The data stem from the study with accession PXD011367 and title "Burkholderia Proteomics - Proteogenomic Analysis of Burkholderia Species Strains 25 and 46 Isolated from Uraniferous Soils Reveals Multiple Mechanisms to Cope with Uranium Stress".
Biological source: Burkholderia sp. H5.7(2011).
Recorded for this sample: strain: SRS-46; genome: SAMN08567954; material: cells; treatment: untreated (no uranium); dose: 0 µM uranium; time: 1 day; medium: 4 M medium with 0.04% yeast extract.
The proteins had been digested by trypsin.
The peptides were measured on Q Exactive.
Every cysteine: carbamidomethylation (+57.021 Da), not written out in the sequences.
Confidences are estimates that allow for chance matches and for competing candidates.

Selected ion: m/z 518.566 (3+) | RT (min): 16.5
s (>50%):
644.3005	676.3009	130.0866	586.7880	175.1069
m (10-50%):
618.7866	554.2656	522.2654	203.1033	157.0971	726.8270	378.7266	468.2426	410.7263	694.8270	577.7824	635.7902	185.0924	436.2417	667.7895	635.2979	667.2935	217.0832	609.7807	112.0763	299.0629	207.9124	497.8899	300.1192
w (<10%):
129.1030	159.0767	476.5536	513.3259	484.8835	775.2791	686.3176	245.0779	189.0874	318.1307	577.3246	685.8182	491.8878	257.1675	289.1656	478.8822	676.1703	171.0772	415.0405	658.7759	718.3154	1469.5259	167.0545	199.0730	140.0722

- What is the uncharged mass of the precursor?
  (m/z − 1.00728) × 3 = 1552.676 Da.

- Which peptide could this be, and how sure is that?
  TTDEGDDKDRVM[+15.9949]R 99%

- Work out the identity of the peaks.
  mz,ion
644.3005,y(11)-CH4SO++
676.3009,y(11)++
586.7880,y(10)-CH4SO++
175.1069,a(2)+
618.7866,y(10)++
554.2656,y(9)++
522.2654,y(9)-CH4SO++
203.1033,b(2)+
726.8270,y(12)++
378.7266,y(6)-CH4SO++
468.2426,y(7)++
410.7263,y(6)++
694.8270,y(12)-CH4SO++
185.0924,b(2)-H2O+
436.2417,y(7)-CH4SO++
667.7895,y(11)-NH3++
667.2935,y(11)-H2O++
217.0832,int. TD
609.7807,y(10)-H2O++
300.1192,b(3)-H2O+
513.3259,y(4)-CH4SO+
484.8835,y(12)+++
245.0779,int. DE
189.0874,int. TD-CO
318.1307,b(3)+
577.3246,y(4)+
257.1675,y(4)-CH4SO++
289.1656,y(4)++
718.3154,y(12)-NH3++
199.0730,int. TD-H2O